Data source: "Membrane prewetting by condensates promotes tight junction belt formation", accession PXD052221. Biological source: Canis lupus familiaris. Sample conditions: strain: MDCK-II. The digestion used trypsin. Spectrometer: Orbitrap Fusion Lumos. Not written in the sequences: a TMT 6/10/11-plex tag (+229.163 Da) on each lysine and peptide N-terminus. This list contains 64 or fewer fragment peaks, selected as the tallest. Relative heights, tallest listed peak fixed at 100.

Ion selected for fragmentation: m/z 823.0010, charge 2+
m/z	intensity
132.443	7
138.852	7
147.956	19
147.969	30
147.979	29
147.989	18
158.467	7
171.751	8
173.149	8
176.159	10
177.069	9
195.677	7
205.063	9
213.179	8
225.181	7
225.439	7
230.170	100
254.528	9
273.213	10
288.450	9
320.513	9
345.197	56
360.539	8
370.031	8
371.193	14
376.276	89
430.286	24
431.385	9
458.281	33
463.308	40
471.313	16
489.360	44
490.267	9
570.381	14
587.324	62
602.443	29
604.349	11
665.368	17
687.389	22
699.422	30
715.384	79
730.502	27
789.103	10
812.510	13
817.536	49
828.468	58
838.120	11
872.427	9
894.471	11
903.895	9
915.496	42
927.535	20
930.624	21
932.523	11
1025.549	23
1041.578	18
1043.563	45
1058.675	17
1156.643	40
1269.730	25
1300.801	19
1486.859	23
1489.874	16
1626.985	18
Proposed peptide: DLEQLSQLLK
Confidence: very high, 99%
Elemental formula: C68[13C]8H131N15[15N]2O22; Monoisotopic mass: 1643.9864 Da; Bonds covered: 9 of 9; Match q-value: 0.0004; From protein: Adhesion G-protein coupled receptor G1 (ADGRG1, A0A8C0S7E2); Protein positions: 301-310; Organism: Canis lupus; Precursor neutral mass: 1643.987 Da
Interpreted peaks: 230.170 -> intact tag, 345.197 -> b1, 371.193 -> int(LEQ), 376.276 -> y1, 430.286 -> a2, 458.281 -> b2, 489.360 -> y2, 587.324 -> b3, 602.443 -> y3, 687.389 -> a4, 715.384 -> b4, 730.502 -> y4, 817.536 -> y5, 828.468 -> b5, 915.496 -> b6, 930.624 -> y6, 1025.549 -> b7-H2O, 1043.563 -> b7, 1058.675 -> y7, 1156.643 -> b8, 1269.730 -> b9, 1300.801 -> y9